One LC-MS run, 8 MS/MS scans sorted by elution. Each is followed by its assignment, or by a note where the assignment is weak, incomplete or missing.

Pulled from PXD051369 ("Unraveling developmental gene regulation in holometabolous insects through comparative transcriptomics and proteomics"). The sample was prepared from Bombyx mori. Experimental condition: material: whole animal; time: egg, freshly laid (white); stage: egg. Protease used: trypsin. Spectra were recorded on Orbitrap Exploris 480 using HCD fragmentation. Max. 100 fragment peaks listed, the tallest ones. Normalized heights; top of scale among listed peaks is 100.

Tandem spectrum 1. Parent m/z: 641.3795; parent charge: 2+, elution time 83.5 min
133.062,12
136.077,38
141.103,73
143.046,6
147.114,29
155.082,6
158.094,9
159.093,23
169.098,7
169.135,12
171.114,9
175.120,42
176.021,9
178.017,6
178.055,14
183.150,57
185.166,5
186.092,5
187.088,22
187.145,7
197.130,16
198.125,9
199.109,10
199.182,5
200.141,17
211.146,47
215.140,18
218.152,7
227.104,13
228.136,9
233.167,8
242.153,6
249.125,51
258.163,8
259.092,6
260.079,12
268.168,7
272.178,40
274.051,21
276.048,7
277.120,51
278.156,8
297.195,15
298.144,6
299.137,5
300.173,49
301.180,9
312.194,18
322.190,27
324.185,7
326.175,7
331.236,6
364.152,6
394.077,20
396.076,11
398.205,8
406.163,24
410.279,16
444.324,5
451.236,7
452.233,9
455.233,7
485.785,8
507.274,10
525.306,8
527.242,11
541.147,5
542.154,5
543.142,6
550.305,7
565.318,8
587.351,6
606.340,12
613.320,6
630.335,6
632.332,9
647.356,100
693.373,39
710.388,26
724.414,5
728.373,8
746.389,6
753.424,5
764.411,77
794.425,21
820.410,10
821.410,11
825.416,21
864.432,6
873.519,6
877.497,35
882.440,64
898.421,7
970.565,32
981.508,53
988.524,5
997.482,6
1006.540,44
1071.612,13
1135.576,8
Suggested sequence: PLTPSNVEILAK [0.85]; else something else [0.15]
Fragment assignments: {"y(1)": 147.114, "y(2)": 218.152, "y(3)": 331.236, "y(4)": 444.324, "y(9)": 970.565, "y(9)(2+)": 485.785, "y(10)": 1071.612, "b(2)": 211.146, "b(3)": 312.194, "y(2)-18": 200.141, "b(8)-17": 821.410, "a(2)": 183.150}

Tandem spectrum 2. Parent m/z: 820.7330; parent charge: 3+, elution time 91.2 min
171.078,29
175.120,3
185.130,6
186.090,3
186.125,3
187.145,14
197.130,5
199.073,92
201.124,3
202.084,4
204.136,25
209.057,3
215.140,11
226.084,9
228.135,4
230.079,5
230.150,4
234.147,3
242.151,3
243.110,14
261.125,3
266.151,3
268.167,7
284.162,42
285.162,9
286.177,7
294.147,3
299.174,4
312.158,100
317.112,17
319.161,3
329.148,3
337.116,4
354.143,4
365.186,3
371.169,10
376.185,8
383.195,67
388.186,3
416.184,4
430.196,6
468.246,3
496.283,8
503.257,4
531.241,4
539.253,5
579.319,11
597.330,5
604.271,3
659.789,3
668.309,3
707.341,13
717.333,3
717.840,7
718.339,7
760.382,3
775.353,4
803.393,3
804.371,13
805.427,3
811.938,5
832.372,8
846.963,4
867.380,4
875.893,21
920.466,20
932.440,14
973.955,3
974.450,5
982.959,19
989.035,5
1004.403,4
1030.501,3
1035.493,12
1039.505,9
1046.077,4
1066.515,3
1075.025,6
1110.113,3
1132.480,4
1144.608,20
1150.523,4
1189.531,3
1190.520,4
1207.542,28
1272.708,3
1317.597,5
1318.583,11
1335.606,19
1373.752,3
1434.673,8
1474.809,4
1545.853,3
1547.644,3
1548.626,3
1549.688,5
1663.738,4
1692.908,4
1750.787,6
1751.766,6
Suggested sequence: (+26.02)-DGLALTLSNDVQGDDGRPAYGDGK [0.90]
Fragment assignments: {"y(2)": 204.136, "y(3)": 319.161, "y(4)": 376.185, "y(5)": 539.253, "y(7)": 707.341, "y(9)": 920.466, "y(10)": 1035.493, "y(11)": 1150.523, "y(12)": 1207.542, "y(12)(2+)": 604.271, "y(13)": 1335.606, "y(13)(2+)": 668.309, "y(14)": 1434.673, "y(14)(2+)": 717.840, "y(15)": 1549.688, "y(15)(2+)": 775.353, "y(16)": 1663.738, "y(16)(2+)": 832.372, "y(17)": 1750.787, "y(17)(2+)": 875.893, "y(18)(2+)": 932.440, "y(19)(2+)": 982.959, "y(20)(2+)": 1039.505, "y(21)(2+)": 1075.025, "b(2)": 199.073, "b(3)": 312.158, "b(4)": 383.195, "b(5)": 496.283, "b(6)": 597.330, "y(2)-18": 186.125, "y(5)-18(2+)": 261.125, "y(12)-18": 1189.531, "y(12)-17": 1190.520, "y(13)-18": 1317.597, "y(13)-17": 1318.583, "y(13)-17(2+)": 659.789, "y(17)-17(2+)": 867.380, "y(19)-18(2+)": 973.955, "y(19)-17(2+)": 974.450, "y(20)-18(2+)": 1030.501, "y(21)-17(2+)": 1066.515, "b(3)-18": 294.147, "b(4)-18": 365.186, "b(6)-18": 579.319, "a(2)": 171.078, "a(3)": 284.162, "int(LA)": 185.130, "int(QG)": 186.090, "int(LT-28)": 187.145, "int(LT-18)": 197.130, "int(LS)": 201.124, "int(SN)": 202.084, "int(LT)": 215.140, "int(VQ)": 228.135, "int(ND)": 230.079, "int(GLA)": 242.151, "int(ALT-18)": 268.167, "int(ALT)": 286.177, "int(SND)": 317.112, "int(NDV)": 329.148, "int(SNDV)": 416.184, "int(LSND)": 430.196, "y(14)(2+) 13C": 718.339}

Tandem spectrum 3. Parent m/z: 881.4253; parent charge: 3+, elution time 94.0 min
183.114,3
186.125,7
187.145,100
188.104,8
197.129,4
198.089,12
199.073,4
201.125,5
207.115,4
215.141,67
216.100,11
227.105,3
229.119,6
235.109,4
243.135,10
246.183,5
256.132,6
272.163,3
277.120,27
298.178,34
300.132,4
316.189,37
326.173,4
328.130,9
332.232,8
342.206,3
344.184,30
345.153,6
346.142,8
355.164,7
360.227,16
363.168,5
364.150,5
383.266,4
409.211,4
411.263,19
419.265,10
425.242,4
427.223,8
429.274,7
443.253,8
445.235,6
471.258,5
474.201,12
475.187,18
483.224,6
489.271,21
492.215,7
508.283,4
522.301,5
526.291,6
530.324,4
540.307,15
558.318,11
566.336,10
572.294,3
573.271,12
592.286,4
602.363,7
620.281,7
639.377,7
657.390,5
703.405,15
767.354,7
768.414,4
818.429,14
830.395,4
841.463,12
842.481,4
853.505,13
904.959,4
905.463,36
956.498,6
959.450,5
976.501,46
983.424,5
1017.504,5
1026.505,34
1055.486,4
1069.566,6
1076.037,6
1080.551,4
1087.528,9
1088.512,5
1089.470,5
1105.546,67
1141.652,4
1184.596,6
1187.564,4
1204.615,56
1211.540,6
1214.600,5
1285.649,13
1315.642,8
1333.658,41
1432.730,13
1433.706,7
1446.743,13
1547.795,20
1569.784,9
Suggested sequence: QSFEVPEQQHFTDLDFQFSK(+57.02)K [0.55]; else QSFEVPEQQHFTDLDFQFSKK(+57.02) [0.20]; else something else [0.25]
The fragments leave the site open.
Fragment assignments (best match): {"y(2)": 332.232, "y(3)": 419.265, "y(4)": 566.336, "y(6)": 841.463, "y(7)": 956.498, "y(8)": 1069.566, "y(9)": 1184.596, "y(10)": 1285.649, "y(11)": 1432.730, "y(12)": 1569.784, "y(16)(2+)": 1026.505, "y(17)(2+)": 1076.037, "b(2)": 216.100, "b(3)": 363.168, "b(4)": 492.215, "y(8)-18(2+)": 526.291, "y(16)-18(2+)": 1017.504, "b(2)-18": 198.089, "b(2)-17": 199.073, "b(3)-18": 345.153, "b(3)-17": 346.142, "b(4)-18": 474.201, "b(4)-17": 475.187, "b(5)-18": 573.271, "b(9)-18": 1055.486, "a(2)": 188.104, "int(EVP)": 326.173, "int(PEQ)": 355.164, "int(SFE)": 364.150, "int(PEQQ)": 483.224, "int(PEQQH)": 620.281, "int(PEQQHF)": 767.354}

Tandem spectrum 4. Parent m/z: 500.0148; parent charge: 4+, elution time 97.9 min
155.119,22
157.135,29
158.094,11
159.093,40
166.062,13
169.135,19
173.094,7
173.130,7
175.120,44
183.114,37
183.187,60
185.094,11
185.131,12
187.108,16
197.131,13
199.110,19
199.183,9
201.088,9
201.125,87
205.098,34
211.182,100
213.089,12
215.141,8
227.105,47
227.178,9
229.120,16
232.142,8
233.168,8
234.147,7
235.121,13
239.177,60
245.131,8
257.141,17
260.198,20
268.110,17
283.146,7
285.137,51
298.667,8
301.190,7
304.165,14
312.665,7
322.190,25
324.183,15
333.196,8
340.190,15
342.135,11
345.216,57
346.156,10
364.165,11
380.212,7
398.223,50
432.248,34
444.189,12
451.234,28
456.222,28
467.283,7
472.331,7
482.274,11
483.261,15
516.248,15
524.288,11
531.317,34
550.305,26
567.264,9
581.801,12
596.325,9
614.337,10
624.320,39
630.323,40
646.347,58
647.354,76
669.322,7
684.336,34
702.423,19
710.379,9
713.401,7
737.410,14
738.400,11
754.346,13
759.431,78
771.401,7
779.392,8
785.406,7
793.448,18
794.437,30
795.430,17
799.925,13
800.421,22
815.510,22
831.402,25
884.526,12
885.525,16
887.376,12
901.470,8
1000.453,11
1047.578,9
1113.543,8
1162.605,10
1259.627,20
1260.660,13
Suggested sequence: LFHPELPDEMEREILK with an M+1 precursor [0.85]; else something else [0.15]
Fragment assignments: {"y(2)": 260.198, "y(8)": 1047.578, "y(8)(2+)": 524.288, "y(9)": 1162.605, "y(9)(2+)": 581.801, "y(10)": 1259.627, "y(10)(2+)": 630.323, "y(13)(2+)": 799.925, "b(3)": 398.223, "b(5)": 624.320, "b(5)(2+)": 312.665, "b(6)": 737.410, "y(7)-17": 901.470, "b(3)-18": 380.212, "a(2)": 233.168, "a(5)": 596.325, "y(13)(2+) 13C": 800.421}

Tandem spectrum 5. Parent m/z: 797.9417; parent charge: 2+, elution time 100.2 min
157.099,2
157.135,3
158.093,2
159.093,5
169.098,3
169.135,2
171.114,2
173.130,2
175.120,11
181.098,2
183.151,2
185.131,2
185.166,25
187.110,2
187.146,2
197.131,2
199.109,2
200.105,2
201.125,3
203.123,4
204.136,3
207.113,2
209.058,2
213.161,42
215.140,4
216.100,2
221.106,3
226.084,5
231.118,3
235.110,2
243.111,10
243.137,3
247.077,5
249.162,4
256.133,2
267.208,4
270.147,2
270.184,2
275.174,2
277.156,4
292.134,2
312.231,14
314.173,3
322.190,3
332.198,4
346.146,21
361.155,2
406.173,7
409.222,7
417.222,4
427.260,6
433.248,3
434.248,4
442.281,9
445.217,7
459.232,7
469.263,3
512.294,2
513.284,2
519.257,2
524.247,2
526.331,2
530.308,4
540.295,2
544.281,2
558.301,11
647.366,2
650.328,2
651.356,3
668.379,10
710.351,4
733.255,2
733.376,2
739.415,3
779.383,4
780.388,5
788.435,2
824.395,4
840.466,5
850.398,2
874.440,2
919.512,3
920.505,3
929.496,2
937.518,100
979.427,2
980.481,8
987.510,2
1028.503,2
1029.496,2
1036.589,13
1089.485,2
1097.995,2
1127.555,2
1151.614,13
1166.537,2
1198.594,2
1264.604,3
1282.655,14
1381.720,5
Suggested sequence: VLVMDVPTAPEGPLR with an M+1 precursor [0.99]
Fragment assignments: {"y(1)": 175.120, "y(4)": 442.281, "y(6)": 668.379, "y(7)": 739.415, "y(8)": 840.466, "y(9)": 937.518, "y(9)(2+)": 469.263, "y(10)": 1036.589, "y(11)": 1151.614, "y(12)": 1282.655, "y(13)": 1381.720, "b(2)": 213.161, "b(3)": 312.231, "b(5)": 558.301, "y(1)-17": 158.093, "y(6)-17": 651.356, "y(9)-18": 919.512, "b(5)-18": 540.295, "a(2)": 185.166, "a(5)": 530.308, "prec-18(2+)": 788.435, "int(AP)": 169.098, "int(VP-28)": 169.135, "int(PT-28)": 171.114, "int(PT-18)": 181.098, "int(VP)": 197.131, "int(PT)": 199.109, "int(VM-28)": 203.123, "int(VM)": 231.118, "int(MD)": 247.077, "int(PTA)": 270.147, "int(VMD)": 346.146, "int(VMDV)": 445.217, "int(LVMD)": 459.232}

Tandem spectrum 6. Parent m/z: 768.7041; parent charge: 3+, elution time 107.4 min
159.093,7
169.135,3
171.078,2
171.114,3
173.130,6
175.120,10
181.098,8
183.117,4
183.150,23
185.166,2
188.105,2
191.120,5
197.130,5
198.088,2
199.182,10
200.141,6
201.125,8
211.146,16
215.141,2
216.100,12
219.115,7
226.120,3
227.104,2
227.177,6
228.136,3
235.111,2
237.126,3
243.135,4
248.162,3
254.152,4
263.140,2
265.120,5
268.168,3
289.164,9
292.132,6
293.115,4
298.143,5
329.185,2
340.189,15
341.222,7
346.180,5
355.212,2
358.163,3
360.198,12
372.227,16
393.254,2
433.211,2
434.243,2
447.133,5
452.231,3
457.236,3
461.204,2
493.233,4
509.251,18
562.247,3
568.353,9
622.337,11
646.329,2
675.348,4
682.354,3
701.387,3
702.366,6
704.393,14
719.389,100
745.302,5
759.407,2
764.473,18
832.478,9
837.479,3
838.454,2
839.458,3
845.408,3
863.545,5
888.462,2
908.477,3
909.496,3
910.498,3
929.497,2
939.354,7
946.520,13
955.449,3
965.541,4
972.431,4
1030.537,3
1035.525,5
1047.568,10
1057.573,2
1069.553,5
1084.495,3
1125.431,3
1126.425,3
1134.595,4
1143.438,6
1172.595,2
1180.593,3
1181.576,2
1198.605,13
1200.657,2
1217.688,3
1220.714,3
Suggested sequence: VTYEC(+57.02)GNDFGLTNLPLGYGGR with an M+1 precursor [0.99]
Fragment assignments: {"y(1)": 175.120, "y(3)": 289.164, "y(4)": 452.231, "y(5)": 509.251, "y(6)": 622.337, "y(7)": 719.389, "y(7)(2+)": 360.198, "y(8)": 832.478, "y(9)": 946.520, "y(10)": 1047.568, "b(2)": 201.125, "b(4)": 493.233, "b(8)": 939.354, "y(7)-17": 702.366, "y(9)-17": 929.497, "y(10)-17": 1030.537, "y(12)-17": 1200.657, "b(2)-18": 183.117, "b(3)-18": 346.180, "b(10)-18": 1125.431, "b(10)-17": 1126.425, "a(2)": 173.130, "int(GL)": 171.114, "int(LP-28)": 183.150, "int(TN-28)": 188.105, "int(LT-18)": 197.130, "int(TN-18)": 198.088, "int(NL-28)": 200.141, "int(LP)": 211.146, "int(LT)": 215.141, "int(TN)": 216.100, "int(NL)": 228.136, "int(TY-28)": 237.126, "int(TY)": 265.120, "int(PLG)": 268.168, "int(YE)": 293.115, "int(LTN)": 329.185, "int(DFGL)": 433.211, "int(C(+57.02)GND)": 447.133}

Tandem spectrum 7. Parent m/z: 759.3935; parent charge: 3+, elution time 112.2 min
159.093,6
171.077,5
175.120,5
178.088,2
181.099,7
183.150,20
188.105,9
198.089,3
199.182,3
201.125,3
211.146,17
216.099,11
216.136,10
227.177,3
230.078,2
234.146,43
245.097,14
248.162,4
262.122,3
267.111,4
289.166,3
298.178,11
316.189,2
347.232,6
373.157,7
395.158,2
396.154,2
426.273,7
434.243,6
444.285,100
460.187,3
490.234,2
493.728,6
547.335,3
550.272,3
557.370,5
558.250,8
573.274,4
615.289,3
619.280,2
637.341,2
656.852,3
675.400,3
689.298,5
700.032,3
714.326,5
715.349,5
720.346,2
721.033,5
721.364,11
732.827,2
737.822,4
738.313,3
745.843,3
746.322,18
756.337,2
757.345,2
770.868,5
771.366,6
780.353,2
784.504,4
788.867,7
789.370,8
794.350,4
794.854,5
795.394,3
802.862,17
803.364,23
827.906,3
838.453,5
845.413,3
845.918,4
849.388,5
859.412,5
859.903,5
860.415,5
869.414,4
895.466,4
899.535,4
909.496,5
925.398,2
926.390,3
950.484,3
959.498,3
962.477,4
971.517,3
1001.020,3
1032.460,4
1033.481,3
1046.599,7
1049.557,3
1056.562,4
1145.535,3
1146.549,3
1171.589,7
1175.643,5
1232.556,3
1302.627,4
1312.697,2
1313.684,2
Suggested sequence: IPM(+15.99)QSIFEHEFDNLIPLSK with an M+2 precursor [0.99]
Fragment assignments: {"y(2)": 234.146, "y(3)": 347.232, "y(4)": 444.285, "y(5)": 557.370, "y(7)": 784.504, "y(8)": 899.535, "y(9)": 1046.599, "y(10)": 1175.643, "y(11)": 1312.697, "y(11)(2+)": 656.852, "y(12)(2+)": 721.364, "y(18)(3+)": 721.033, "b(2)": 211.146, "b(5)": 573.274, "b(8)": 962.477, "b(9)(2+)": 550.272, "b(12)(2+)": 745.843, "b(13)(2+)": 802.862, "b(14)(2+)": 859.412, "y(2)-18": 216.136, "y(4)-18": 426.273, "y(16)-17(2+)": 950.484, "b(13)-17(2+)": 794.350, "a(2)": 183.150, "int(QS-28)": 188.105, "int(QS-18)": 198.089, "int(LI-28)": 199.182, "int(SI)": 201.125, "int(QS)": 216.099, "int(LI)": 227.177, "int(DN)": 230.078, "int(PM(+15.99))": 245.097, "int(EH)": 267.111, "int(PLS)": 298.178, "int(PM(+15.99)Q)": 373.157, "int(EHE)": 396.154, "int(PM(+15.99)QS)": 460.187, "int(FDNL)": 490.234, "int(PM(+15.99)QSIF)": 720.346, "b(13)-17(2+) 13C": 794.854, "b(13)(2+) 13C": 803.364}

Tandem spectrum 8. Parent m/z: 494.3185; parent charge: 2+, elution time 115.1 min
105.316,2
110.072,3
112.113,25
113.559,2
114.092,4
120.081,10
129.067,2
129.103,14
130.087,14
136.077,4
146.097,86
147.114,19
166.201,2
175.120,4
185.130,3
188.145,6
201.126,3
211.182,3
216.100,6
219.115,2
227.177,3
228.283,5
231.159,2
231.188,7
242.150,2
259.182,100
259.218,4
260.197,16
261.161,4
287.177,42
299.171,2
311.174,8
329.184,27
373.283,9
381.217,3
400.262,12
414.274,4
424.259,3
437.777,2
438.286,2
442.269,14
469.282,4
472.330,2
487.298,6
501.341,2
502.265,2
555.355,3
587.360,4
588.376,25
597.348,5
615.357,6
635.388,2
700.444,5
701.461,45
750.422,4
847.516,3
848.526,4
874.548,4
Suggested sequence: (+26.02)-IFLSQLLK [0.80]; else something else [0.20]
Fragment assignments: {"y(1)": 147.114, "y(2)": 260.197, "y(3)": 373.283, "y(4)": 501.341, "y(5)": 588.376, "y(6)": 701.461, "y(7)": 848.526, "b(2)": 287.177, "b(3)": 400.262, "b(4)": 487.298, "b(5)": 615.357, "y(1)-18": 129.103, "y(1)-17": 130.087, "b(4)-18": 469.282, "b(5)-18": 597.348, "a(1)": 112.113, "a(2)": 259.182, "a(5)": 587.360, "int(LS)": 201.126, "int(SQ)": 216.100, "int(LL)": 227.177, "int(QL)": 242.150, "int(FL)": 261.161, "int(LSQ-18)": 311.174, "int(LSQ)": 329.184, "int(LSQL)": 442.269, "immonium F": 120.081}